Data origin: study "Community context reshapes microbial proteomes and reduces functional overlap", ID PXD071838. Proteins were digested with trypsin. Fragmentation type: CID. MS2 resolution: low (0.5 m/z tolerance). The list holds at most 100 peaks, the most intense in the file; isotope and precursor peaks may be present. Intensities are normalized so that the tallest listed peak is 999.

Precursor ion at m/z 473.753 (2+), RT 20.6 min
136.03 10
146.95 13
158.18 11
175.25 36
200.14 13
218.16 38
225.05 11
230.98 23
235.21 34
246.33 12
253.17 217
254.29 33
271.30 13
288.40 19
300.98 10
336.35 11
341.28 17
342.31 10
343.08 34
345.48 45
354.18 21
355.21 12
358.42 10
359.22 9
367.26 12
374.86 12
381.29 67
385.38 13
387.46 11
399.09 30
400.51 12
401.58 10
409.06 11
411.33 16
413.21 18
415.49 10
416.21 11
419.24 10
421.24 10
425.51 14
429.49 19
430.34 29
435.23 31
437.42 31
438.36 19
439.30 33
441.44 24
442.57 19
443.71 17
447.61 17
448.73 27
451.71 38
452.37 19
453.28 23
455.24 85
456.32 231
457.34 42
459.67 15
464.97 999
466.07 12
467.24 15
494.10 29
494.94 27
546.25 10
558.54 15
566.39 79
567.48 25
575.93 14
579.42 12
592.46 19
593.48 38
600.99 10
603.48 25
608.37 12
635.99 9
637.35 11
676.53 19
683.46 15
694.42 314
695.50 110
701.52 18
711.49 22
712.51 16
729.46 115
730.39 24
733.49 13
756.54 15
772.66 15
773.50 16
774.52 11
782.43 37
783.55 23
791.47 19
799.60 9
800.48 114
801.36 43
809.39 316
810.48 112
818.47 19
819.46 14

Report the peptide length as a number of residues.
Residue count: 8.

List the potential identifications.
HDTVLYAK
Confidence in the match: 99%

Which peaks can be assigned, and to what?
218.16: y2
235.21: b2-H2O
253.17: b2
354.18: b3
381.29: y3
435.23: b4-H2O
453.28: b4
464.97: precursor-H2O^2+
566.39: b5
567.48: b5 isotope
593.48: y5
694.42: y6
695.50: y6 isotope
711.49: b6-H2O
729.46: b6
730.39: b6 isotope
782.43: b7-H2O
783.55: b7-H2O isotope
800.48: b7
801.36: b7 isotope
809.39: y7
810.48: y7 isotope

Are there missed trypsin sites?
Missed cleavages: none.

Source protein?
DUF3160 domain-containing protein (SAMN02745229_03167, A0A1M6BJ46, Butyrivibrio fibrisolvens), residues 536 to 543.

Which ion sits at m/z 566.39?
Identity of m/z 566.39: b5 - the first 5 residues (HDTVL), charge 1+.

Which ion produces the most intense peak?
m/z 464.97 is precursor-H2O^2+: the whole peptide after loss of water.